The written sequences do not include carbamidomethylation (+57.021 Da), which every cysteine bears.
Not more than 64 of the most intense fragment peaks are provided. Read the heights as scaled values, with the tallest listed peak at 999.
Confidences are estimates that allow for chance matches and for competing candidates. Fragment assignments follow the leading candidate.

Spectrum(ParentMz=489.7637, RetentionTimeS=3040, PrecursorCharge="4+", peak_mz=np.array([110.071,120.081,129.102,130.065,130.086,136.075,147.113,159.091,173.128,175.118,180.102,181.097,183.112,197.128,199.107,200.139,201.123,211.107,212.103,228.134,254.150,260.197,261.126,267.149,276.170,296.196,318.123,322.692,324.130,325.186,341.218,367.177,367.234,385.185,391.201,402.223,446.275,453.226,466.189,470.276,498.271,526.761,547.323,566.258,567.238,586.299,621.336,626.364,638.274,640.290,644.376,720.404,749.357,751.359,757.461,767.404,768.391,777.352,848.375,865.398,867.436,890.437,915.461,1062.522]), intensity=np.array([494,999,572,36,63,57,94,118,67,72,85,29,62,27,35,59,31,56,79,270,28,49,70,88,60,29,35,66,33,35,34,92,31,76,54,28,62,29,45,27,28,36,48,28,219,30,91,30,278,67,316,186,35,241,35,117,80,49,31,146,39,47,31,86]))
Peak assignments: immonium H at 110.071, immonium F at 120.081, y(1)-H2O at 129.102, y(1)-NH3 at 130.086, y(1) at 147.113, immonium W at 159.091, int(PT-H2O) at 181.097, int(PT) at 199.107, int(NL-CO) at 200.139, int(PN) at 212.103, int(NL) at 228.134, y(2) at 260.197, a(2) at 267.149, int(FK) at 276.170, y(5)++ at 322.692, int(ADH) at 324.130, int(PNL) at 325.186, int(PTW-H2O) at 367.177, int(PTW) at 385.185, y(3) at 446.275, int(IPTW) at 498.271, y(4) at 547.323, y(5)-H2O at 626.364, int(PNLEAD) at 640.290, y(5) at 644.376, y(6) at 757.461, y(13)++ at 767.404, b(9) at 1062.522
Best candidate: FFKPNLEADHIPTWLK, 0.99
Elemental formula: C95H138N22O23
Monoisotopic mass: 1955.0305 Da
Share of listed intensity explained: 62%
Backbone bonds with an ion: 8 of 15
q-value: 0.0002
Neutral mass: 1955.026 Da

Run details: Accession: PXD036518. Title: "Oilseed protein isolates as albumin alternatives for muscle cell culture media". Sample conditions: organism: Glycine max; material: soybean protein isolate; extract: alkaline extraction, acid precipitation, soluble at pH 7.2, ultrafiltration 3 kDa. The protein sample was treated with trypsin for digestion. Tandem mass spectra were obtained on Orbitrap Exploris 480 by means of HCD fragmentation.